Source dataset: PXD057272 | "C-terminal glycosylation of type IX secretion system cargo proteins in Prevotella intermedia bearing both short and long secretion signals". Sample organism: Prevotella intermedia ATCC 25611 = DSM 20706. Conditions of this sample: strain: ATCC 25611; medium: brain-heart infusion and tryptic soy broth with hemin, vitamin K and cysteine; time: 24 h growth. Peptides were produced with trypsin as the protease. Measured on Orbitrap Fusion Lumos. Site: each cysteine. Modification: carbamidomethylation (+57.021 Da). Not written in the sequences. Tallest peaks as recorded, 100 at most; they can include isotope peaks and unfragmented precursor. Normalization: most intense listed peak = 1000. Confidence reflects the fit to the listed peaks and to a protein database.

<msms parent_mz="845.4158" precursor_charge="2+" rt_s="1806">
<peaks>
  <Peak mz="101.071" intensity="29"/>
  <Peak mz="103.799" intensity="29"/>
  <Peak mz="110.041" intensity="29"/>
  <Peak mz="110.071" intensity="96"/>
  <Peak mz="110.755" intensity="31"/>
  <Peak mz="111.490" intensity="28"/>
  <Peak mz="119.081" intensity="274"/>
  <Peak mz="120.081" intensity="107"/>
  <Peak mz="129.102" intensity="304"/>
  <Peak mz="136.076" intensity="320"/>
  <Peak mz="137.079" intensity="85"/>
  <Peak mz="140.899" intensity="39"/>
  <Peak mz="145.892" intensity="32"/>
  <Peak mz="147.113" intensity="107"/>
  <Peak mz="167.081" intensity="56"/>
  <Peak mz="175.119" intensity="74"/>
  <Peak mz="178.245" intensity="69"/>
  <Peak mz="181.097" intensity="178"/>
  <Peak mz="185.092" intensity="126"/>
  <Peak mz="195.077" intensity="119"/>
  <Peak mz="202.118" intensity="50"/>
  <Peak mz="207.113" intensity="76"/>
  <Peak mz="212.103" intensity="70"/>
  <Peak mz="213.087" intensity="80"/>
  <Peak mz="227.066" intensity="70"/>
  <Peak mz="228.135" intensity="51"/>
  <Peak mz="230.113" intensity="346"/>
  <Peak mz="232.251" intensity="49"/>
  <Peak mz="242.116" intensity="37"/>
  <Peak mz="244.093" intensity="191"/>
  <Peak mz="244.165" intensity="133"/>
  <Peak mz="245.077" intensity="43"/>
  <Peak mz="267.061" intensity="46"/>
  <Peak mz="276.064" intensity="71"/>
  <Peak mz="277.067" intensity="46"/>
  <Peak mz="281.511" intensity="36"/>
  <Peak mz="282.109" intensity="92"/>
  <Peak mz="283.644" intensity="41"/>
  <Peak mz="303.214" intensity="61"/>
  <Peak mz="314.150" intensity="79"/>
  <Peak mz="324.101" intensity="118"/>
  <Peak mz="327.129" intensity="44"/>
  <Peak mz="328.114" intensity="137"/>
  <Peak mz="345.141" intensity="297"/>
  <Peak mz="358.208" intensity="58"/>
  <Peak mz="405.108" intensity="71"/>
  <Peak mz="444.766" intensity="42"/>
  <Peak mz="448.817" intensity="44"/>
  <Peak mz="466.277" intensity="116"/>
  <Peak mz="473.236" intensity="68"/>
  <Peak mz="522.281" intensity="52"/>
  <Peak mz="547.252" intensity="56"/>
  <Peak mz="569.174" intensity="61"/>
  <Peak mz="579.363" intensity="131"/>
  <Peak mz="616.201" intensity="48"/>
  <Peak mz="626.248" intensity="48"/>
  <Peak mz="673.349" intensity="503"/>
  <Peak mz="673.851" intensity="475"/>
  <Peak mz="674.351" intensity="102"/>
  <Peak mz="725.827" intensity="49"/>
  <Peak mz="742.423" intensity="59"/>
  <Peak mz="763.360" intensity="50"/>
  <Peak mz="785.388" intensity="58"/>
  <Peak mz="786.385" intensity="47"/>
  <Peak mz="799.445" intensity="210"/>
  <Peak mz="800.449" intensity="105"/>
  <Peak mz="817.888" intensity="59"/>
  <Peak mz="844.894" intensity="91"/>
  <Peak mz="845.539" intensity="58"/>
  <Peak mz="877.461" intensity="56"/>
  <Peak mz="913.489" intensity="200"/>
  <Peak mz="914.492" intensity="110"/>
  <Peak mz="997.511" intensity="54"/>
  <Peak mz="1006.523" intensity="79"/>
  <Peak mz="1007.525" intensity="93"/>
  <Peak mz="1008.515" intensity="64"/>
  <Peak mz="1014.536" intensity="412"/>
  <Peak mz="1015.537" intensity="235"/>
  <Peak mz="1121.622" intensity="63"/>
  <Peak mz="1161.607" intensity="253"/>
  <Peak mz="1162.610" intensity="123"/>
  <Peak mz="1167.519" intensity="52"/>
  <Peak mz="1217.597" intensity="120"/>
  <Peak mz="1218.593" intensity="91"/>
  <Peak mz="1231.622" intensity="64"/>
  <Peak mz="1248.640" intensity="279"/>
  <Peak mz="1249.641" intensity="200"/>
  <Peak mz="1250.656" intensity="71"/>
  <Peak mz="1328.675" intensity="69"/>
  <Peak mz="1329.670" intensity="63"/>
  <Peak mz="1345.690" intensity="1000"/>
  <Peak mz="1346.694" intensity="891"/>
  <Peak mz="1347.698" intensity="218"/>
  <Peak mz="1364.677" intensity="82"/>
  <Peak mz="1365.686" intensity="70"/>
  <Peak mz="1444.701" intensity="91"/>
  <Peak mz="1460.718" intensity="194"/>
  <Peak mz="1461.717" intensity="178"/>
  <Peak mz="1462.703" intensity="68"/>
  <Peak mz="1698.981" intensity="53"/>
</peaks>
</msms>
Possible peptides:
#1 TQDPSFTNGYIYRK 0.99
Modifications: none; Molecular formula: C76H112N20O24; Monoisotopic mass: 1688.8158 Da; Error: +0.7 ppm; Explained intensity: 69%; Backbone bonds with an ion: 12 of 13; Observed mass: 1688.817 Da; Order not fixed by the main ion series: T1-Q2
Peak labels: 147.113 -> y1, 303.214 -> y2, 466.277 -> y3, 579.363 -> y4, 742.423 -> y5, 799.445 -> y6, 913.489 -> y7, 1014.536 -> y8, 1161.607 -> y9, 1248.640 -> y10, 1345.690 -> y11, 673.349 -> y11++, 1460.718 -> y12, 230.113 -> b2, 345.141 -> b3, 129.102 -> y1-H2O, 997.511 -> y8-NH3, 1328.675 -> y11-NH3, 212.103 -> b2-H2O, 213.087 -> b2-NH3, 327.129 -> b3-H2O, 328.114 -> b3-NH3, 763.360 -> b13-H2O++, 202.118 -> a2, 167.081 -> int(PS-H2O), 185.092 -> int(PS), 244.093 -> int(QD), 547.252 -> int(PSFTN), 101.071 -> imm. Q, 120.081 -> imm. F, 136.076 -> imm. Y, 137.079 -> imm. Y 13C, 673.851 -> y11++ 13C, 674.351 -> y11++ 13C2, 800.449 -> y6 13C, 914.492 -> y7 13C, 1015.537 -> y8 13C, 1162.610 -> y9 13C, 1249.641 -> y10 13C, 1329.670 -> y11-NH3 13C, 1346.694 -> y11 13C, 1347.698 -> y11 13C2, 1461.717 -> y12 13C